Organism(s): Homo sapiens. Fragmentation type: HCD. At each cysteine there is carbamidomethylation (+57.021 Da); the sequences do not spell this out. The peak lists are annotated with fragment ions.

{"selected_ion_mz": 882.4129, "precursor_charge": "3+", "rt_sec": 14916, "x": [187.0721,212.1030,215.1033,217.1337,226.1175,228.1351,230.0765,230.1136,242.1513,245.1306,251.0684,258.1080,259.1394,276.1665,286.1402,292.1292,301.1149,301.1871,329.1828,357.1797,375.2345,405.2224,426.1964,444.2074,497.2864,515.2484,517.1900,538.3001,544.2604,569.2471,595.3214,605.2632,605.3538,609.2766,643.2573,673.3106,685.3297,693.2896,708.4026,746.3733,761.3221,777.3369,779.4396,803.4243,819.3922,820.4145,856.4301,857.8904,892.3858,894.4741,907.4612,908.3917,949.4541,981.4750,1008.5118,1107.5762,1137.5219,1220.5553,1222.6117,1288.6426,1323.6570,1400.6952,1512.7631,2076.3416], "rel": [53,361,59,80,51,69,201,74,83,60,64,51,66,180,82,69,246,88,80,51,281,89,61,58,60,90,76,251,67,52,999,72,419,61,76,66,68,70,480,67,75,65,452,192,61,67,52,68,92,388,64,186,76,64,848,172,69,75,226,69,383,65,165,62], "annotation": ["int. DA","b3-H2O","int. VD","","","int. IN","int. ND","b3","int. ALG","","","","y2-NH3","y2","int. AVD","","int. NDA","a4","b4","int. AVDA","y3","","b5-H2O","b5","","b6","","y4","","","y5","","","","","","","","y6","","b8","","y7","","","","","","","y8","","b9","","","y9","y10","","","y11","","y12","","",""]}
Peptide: ASAVDAMDFINDATDVNDALGYVTR with an M+1 precursor [85%]
Modified residues: none; Formula: C112H174N30O42S; Monoisotopic mass: 2643.2123 Da; Share of listed intensity explained: 69%; Protein match: Collagen alpha-1(VI) chain (COL6A1, P12109); Residues: 901-925; Protein's organism: Homo sapiens; Order taken from the database: A1-A3, M7-D8, I10-A13, T24-R25